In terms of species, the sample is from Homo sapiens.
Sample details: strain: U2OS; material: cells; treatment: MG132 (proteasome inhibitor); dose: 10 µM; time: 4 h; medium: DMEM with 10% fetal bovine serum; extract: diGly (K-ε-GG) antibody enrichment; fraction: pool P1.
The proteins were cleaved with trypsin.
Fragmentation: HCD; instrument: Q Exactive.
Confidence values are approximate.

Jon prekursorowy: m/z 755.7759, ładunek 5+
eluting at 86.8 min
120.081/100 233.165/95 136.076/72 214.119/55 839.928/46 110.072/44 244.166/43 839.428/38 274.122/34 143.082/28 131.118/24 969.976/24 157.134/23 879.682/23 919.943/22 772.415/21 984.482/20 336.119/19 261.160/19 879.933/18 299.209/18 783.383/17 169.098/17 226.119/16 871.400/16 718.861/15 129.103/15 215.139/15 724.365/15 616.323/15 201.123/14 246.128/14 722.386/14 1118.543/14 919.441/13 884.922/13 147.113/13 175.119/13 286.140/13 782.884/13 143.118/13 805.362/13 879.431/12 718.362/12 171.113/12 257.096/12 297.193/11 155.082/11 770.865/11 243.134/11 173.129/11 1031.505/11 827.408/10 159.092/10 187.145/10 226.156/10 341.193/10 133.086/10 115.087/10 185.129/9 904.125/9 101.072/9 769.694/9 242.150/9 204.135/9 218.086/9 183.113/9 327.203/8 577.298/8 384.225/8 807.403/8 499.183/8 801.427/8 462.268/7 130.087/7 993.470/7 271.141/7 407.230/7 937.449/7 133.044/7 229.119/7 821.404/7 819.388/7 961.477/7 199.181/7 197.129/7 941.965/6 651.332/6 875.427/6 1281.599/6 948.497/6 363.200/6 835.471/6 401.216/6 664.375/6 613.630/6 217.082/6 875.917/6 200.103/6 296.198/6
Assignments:
147.113: y_1 +K
244.166: y_2 +P
407.230: y_3 +Y
664.375: y_6 +GSI
801.427: y_7 +H
401.216: y_7^2
948.497: y_8 +F
904.125: y_24^3
261.160: b_2 +FI
839.428: b_15^2
129.103: y_1-H2O
130.087: y_1-NH3
226.156: y_2-H2O
233.165: a_2
101.072: immonium Q
110.072: immonium H
120.081: immonium F
136.076: immonium Y
839.928: b_15^2 M+1
Sequence: FISEQVSHHPPISAFHSEGLNHDFLFHGSIYPK [0.90]
PTMs: none
Formula: C176H248N46O48
Monoisotopic mass: 3773.8379 Da
Precursor error: +1.4 ppm
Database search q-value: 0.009
Observed mass: 3773.843 Da
Order not shown by the fragments: F1-I2, S3-H9, P10-F15, H16-L25, G28-I30